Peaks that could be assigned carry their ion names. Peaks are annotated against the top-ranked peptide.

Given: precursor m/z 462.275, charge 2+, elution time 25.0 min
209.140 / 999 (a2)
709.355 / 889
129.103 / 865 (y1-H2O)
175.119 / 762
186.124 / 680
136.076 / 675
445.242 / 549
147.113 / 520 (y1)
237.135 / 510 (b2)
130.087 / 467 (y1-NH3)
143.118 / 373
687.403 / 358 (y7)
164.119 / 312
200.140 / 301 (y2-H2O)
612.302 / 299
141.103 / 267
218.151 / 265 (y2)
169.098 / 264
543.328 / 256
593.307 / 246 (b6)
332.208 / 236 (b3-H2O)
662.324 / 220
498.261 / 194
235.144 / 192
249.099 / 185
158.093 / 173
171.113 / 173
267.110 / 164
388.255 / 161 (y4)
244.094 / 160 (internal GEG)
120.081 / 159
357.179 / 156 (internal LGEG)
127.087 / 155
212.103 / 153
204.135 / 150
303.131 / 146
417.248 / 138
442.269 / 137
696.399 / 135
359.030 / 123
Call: HVLGEGLAK
Confidence: probable, 90%
PTMs: none | Bonds covered: 5 of 8 | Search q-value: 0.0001 | Precursor neutral mass: 922.535 Da

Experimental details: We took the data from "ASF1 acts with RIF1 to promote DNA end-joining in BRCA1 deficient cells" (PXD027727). The biological material was derived from Homo sapiens. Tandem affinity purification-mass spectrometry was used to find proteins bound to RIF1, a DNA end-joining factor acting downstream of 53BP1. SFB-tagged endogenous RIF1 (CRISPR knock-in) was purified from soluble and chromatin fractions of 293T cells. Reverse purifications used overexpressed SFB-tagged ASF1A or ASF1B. Sample conditions: strain: HEK293T; material: cells; genotype: SFB tag knock-in at endogenous RIF1 N-terminus; treatment: bait: SFB-RIF1; extract: soluble fraction, tandem affinity purification. The protease here was trypsin. Recorded with HCD fragmentation (instrument: Q Exactive HF).